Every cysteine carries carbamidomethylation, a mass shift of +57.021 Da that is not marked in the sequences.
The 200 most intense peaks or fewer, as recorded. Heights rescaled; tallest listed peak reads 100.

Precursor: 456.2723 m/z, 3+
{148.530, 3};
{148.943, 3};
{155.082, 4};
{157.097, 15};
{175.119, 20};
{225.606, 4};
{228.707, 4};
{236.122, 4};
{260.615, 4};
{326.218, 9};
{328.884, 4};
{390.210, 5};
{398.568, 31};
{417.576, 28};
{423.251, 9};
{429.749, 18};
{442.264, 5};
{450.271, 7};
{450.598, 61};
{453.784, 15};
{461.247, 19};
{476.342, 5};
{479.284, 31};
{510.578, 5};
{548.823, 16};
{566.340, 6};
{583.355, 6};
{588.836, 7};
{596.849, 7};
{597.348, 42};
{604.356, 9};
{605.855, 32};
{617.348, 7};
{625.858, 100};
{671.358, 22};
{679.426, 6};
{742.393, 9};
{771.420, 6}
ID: VGPRVGLARAQSR
Conf.: very strong, 99%
Runners-up: -
Chemical formula: C57H103N23O16; Theoretical neutral mass: 1365.7953 Da; Precursor mass error: -0.2 ppm; Explained intensity: 75%; Backbone bonds with an ion: 10 of 12; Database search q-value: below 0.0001; Protein match: Napsin-A (Napsa, O09043); Organism: Mus musculus; Neutral mass: 1365.795 Da; Order not shown by the fragments: P3-R4, Q11-S12
Peak identities: y1 175.119; y3 390.210; y4 461.247; y5 617.348; y8²⁺ 429.749; y9²⁺ 479.284; y11²⁺ 605.855; y12³⁺ 423.251; b2 157.097; b6 566.340; b7 679.426; b9²⁺ 453.784; b12²⁺ 596.849; y6-NH3 671.358; y10-NH3²⁺ 548.823; y11-NH3²⁺ 597.348; y12-NH3²⁺ 625.858; precursor-H2O³⁺ 450.271; precursor-NH3³⁺ 450.598; GP internal 155.082

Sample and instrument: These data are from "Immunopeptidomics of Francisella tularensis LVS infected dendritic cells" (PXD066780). The peptides were analyzed without enzymatic digestion. Data were collected on Q Exactive.